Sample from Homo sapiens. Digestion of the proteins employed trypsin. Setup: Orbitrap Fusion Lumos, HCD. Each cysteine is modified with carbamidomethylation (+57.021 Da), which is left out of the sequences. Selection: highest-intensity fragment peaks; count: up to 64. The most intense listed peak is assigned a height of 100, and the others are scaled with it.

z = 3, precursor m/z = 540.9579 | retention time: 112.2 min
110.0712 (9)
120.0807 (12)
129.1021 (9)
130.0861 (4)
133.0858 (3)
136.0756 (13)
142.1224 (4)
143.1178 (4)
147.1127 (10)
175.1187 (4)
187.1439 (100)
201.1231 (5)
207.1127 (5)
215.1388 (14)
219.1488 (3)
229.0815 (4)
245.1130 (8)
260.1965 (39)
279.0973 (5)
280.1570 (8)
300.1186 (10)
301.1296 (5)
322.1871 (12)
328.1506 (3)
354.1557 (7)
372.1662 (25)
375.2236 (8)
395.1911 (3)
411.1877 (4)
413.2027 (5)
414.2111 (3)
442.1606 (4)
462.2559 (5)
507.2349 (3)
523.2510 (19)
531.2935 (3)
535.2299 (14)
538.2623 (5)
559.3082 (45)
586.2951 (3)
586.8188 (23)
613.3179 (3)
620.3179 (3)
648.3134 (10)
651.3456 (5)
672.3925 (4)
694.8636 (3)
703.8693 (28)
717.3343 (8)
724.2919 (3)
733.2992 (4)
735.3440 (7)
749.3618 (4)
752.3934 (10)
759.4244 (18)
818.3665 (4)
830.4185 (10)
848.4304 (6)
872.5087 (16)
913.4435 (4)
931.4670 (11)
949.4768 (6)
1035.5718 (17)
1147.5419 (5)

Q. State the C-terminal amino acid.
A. Lysine, K.

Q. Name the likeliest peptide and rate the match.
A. TISFHYLSLPSN(+0.98)LK (prob. 0.99)

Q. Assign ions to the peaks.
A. {"110.0712": "Imm-H", "120.0807": "Imm-F", "129.1021": "y1-H2O", "130.0861": "y1-NH3", "136.0756": "Imm-Y", "147.1127": "y1", "187.1439": "a2", "201.1231": "int. IS", "215.1388": "b2", "260.1965": "y2", "280.1570": "y5(2+)", "300.1186": "int. PSN(+0.98)", "301.1296": "int. HY", "354.1557": "int. SFH-H2O", "372.1662": "int. SFH", "375.2236": "y3", "413.2027": "int. LPSN(+0.98)", "414.2111": "int. HYL", "462.2559": "y4", "535.2299": "int. SFHY", "559.3082": "y5", "586.2951": "b5", "586.8188": "y10(2+)", "651.3456": "y11-H2O(2+)", "672.3925": "y6", "694.8636": "y12-H2O(2+)", "703.8693": "y12(2+)", "749.3618": "b6", "759.4244": "y7", "872.5087": "y8", "931.4670": "b8-H2O", "949.4768": "b8", "1035.5718": "y9"}

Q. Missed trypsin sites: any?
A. None were missed.

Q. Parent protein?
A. Fibulin-7 (FBLN7, Q53RD9), residues 336 to 349.